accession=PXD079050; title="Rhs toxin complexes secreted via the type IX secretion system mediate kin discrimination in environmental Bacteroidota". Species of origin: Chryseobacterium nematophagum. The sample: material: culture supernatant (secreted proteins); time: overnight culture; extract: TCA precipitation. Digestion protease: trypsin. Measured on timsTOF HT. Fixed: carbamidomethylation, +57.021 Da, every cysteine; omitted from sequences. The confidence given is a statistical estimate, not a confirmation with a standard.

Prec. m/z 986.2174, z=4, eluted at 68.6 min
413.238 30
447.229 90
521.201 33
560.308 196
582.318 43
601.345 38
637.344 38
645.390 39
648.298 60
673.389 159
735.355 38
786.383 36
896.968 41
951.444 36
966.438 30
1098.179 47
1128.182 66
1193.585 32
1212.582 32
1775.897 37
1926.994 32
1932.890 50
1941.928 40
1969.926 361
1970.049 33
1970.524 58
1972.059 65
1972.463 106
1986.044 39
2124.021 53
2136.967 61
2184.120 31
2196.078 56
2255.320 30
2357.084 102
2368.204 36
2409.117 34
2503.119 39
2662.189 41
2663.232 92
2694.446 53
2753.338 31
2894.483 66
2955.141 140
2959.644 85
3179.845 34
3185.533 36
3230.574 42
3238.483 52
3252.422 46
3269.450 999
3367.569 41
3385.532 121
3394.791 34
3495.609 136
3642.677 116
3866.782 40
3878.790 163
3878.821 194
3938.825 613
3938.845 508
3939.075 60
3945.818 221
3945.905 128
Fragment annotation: 447.229 b4, 560.308 b5, 673.389 b6, 896.968 y15^2, 1128.182 y29^3, 1193.585 b10, 1775.897 y15-NH3, 2357.084 y20, 2662.189 y23, 3252.422 y28-NH3, 3269.450 y28, 3495.609 y30, 3642.677 y31
Candidate peptides: {"ADIFLLPEM[Oxidation]FSTGFCM[Oxidation]DAAEVADRNEESLDFLKK": "weak, 60%", "another sequence or form": "weak, 40%"}